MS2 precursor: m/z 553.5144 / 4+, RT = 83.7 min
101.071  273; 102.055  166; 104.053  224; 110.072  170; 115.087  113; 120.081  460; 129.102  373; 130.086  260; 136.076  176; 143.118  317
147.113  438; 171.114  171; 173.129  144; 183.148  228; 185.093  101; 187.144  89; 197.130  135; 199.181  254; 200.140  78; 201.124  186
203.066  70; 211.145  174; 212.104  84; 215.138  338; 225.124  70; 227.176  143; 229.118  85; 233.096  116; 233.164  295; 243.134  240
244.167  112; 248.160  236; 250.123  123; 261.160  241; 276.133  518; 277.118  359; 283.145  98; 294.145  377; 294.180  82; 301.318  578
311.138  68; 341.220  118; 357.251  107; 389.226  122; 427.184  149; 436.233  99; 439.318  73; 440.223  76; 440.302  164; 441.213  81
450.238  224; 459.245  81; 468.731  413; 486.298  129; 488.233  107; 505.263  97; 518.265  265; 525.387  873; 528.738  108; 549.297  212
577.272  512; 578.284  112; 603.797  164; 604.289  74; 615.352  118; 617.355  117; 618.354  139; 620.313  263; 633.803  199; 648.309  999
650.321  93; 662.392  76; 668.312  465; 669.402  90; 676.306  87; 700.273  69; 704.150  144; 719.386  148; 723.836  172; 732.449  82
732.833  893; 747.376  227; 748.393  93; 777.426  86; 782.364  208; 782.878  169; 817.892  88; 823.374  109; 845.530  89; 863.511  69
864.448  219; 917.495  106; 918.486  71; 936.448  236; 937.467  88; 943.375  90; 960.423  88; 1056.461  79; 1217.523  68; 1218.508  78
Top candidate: DRFSAAVEECRAELEQETK
Probability: 99%
Runners-up: none
Formula: C91H147N27O35S; Calculated mass: 2210.0274 Da; Bonds covered: 9 of 18; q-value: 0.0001; Source protein: Nesprin-1 (Syne1, Q6ZWR6); Protein's organism: Mus musculus; Residues the ladder does not order: D1-A5, C10-A12, L14-E15, Q16-E17
Identified fragments: y1 +K 147.113 | y2 +T 248.160 | y4 +QE 505.263 | y10++ 603.797 | y13++ +VEE 782.364 | y14++ +A 817.892 | b5 577.272 | b6 +A 648.309 | b7 +V 747.376 | b12++ 668.312 | b13++ +E 732.833 | y1-H2O 129.102 | y1-NH3 130.086 | b4-H2O 488.233 | b13-H2O++ 723.836 | a6 620.313 | a7 719.386 | imm. Q 101.071 | imm. E 102.055 | imm. F 120.081

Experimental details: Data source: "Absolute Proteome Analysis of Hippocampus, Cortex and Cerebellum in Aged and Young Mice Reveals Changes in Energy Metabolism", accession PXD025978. The biological source of the sample is Mus musculus. Sample conditions: strain: C57BL/10J; extract: SDS lysate, MED FASP LysC and trypsin digest. Digestion of the proteins employed trypsin. Instrument: Q Exactive HF (fragmentation by HCD).